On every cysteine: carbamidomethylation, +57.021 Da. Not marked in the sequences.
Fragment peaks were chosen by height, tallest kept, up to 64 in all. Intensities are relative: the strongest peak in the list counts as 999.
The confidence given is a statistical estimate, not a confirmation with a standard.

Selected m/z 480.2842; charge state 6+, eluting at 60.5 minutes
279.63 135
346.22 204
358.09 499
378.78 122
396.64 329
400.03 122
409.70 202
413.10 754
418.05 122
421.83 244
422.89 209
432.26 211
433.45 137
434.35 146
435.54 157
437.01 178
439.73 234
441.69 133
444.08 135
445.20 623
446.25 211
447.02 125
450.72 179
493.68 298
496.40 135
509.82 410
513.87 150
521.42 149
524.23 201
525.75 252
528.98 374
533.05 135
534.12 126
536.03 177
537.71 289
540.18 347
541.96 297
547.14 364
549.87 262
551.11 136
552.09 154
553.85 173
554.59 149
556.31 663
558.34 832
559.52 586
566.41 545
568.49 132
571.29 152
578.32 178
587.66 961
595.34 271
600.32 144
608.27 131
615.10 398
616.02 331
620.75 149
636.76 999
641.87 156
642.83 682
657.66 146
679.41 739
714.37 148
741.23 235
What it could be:
#1 M(+15.99)LIPKENRKAIHQALFQQGVLVAKK 98%
Molecular formula: C130H222N38O33S
Monoisotopic mass: 2875.6582 Da
Explained intensity: 22%
Backbone bonds with an ion: 5 of 24
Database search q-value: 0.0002
Source protein: Small ribosomal subunit protein eS10B (rps1002, O13614)
Protein positions: 1-25
Protein's organism: Schizosaccharomyces pombe
Stretches of unproven order: M1-L15, F16-Q18, V22-K25
Ions assigned:
445.20	y4
558.34	y5
657.66	y6
714.37	y7
587.66	b15+++
346.22	y3 or a3
421.83	b7++ or y8++
679.41	y18+++ or b17+++
446.25	y4 M+1

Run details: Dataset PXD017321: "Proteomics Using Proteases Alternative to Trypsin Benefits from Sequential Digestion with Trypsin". Species of origin: Schizosaccharomyces pombe OY26. Recorded for this sample: strain: oy26; material: whole cell lysate; extract: in-gel digest with AspN. Protease: Asp-N. Note that the data were acquired on LTQ Orbitrap Elite with CID fragmentation. Fragment tolerance: 0.5 m/z.